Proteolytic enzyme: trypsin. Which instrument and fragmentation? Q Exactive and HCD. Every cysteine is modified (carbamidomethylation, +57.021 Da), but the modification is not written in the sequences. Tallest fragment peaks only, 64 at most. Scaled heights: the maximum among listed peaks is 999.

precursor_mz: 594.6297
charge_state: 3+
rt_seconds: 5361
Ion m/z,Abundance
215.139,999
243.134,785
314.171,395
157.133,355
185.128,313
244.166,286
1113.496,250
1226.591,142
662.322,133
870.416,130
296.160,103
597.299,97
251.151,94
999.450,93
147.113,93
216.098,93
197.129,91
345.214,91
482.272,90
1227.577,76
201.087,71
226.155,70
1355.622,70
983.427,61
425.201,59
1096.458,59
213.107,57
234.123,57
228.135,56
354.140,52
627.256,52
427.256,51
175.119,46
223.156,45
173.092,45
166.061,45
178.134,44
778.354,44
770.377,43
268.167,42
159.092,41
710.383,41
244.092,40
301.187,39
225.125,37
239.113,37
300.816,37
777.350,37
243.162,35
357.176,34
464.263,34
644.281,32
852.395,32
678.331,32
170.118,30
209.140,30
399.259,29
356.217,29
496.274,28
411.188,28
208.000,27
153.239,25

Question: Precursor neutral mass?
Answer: 1780.867 Da, which is the difference m/z − 1.00728 multiplied by 3.

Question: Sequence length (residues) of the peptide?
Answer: It contains 15 residues.

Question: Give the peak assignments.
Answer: 147.113 -> y(1) +K, 244.166 -> y(2) +P, 345.214 -> y(3) +T, 482.272 -> y(4) +H, 597.299 -> y(5) +D, 710.383 -> y(6) +I, 870.416 -> y(7) +C, 999.450 -> y(8) +E, 1113.496 -> y(9) +N, 1226.591 -> y(10) +L, 1355.622 -> y(11) +E, 770.377 -> y(13)++ +AL, 243.134 -> b(2) +LE, 314.171 -> b(3) +A, 427.256 -> b(4) +L, 226.155 -> y(2)-H2O, 464.263 -> y(4)-H2O, 852.395 -> y(7)-H2O, 225.125 -> b(2)-H2O, 296.160 -> b(3)-H2O, 215.139 -> a(2), 399.259 -> a(4), 157.133 -> int AL-CO, 173.092 -> int EA-CO, 185.128 -> int AL, 201.087 -> int EA, 216.098 -> int NE-CO, 228.135 -> int LN, 239.113 -> int HT, 244.092 -> int NE, 354.140 -> int DHT, 356.217 -> int LEL, 357.176 -> int ELN

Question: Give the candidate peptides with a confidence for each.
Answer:
* LEALELNECIDHTPK | 99%

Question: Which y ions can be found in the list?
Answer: y1, y2, y3, y4, y5, y6, y7, y8, y9, y10, y11 and y13.

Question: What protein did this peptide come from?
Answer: Glutathione S-transferase omega-1 (Gsto1, Q9Z339), residues 184 to 198.

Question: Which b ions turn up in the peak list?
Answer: b2, b3 and b4.